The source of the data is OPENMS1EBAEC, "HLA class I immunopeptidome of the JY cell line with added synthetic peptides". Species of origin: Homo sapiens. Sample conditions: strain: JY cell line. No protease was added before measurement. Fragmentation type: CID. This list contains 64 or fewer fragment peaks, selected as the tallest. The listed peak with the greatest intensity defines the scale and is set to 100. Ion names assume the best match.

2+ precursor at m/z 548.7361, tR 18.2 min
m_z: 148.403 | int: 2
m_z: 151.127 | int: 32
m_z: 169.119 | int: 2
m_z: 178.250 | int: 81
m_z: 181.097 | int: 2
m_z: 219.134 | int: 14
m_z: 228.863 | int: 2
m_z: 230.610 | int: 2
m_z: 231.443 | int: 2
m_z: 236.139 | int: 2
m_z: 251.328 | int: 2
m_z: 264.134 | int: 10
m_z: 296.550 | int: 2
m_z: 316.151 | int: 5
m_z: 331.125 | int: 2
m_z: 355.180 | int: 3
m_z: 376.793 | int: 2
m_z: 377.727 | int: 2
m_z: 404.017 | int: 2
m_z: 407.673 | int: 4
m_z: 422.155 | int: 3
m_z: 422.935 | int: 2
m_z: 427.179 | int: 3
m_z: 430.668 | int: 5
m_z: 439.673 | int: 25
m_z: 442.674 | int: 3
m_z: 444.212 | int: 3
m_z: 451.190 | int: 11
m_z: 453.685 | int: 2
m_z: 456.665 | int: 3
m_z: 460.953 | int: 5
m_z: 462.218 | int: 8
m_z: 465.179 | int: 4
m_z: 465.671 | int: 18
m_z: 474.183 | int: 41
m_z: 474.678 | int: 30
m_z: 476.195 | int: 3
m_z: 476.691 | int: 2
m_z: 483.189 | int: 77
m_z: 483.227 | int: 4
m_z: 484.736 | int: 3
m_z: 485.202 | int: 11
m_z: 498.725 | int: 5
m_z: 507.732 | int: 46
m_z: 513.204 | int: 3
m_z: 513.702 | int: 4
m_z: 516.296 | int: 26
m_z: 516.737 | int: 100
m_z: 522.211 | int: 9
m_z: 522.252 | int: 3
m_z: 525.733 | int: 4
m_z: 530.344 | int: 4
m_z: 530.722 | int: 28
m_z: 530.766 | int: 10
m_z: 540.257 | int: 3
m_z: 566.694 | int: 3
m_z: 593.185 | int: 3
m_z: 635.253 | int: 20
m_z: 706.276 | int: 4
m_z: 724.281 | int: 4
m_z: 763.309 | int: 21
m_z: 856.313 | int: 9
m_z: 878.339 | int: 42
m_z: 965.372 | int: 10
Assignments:
- y2 +SL, 219.13
- y6, 635.25
- b5, 462.22
- b8 +DGE, 763.31
- b9 +D, 878.34
- b10 +S, 965.37
- y3-H2O, 316.15
- b5-H2O, 444.21
Candidate: SVSSTDGEDSL
Estimated confidence: probable, 90%
Molecular formula: C42H69N11O23
Intensity explained: 15%
Bonds covered: 4 of 10
Organism: Homo sapiens